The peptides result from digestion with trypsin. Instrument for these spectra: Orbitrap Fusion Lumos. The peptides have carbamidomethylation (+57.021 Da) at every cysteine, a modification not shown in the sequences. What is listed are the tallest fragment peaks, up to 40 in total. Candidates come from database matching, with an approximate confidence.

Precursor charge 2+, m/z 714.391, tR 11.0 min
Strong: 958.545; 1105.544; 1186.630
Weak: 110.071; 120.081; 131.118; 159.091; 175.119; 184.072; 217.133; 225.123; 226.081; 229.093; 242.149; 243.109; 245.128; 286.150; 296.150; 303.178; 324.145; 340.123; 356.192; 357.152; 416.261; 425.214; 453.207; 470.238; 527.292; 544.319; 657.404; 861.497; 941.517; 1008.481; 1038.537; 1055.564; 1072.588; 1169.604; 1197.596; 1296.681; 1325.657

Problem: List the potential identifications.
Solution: IQNNPFGIQIQR (0.99)

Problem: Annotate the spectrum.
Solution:
120.081 → F immonium
175.119 → y1
217.133 → int PF-CO
225.123 → b2-NH3
229.093 → int NN
242.149 → b2
243.109 → int QN
245.128 → int PF
286.150 → y2-NH3
303.178 → y2
356.192 → b3
357.152 → int QNN
416.261 → y3
453.207 → b4-NH3
470.238 → b4
527.292 → y4-NH3
544.319 → y4
657.404 → y5
861.497 → y7
941.517 → y8-NH3
958.545 → y8
1055.564 → y9-NH3
1072.588 → y9
1169.604 → y10-NH3
1186.630 → y10

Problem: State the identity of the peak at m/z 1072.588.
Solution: You are looking at y9 at m/z 1072.588, which corresponds to the last 9 residues (NPFGIQIQR), charge 1+.

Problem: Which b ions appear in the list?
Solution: b2, b3 and b4.

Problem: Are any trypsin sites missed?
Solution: No.

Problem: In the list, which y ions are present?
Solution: y1, y2, y3, y4, y5, y7, y8, y9 and y10.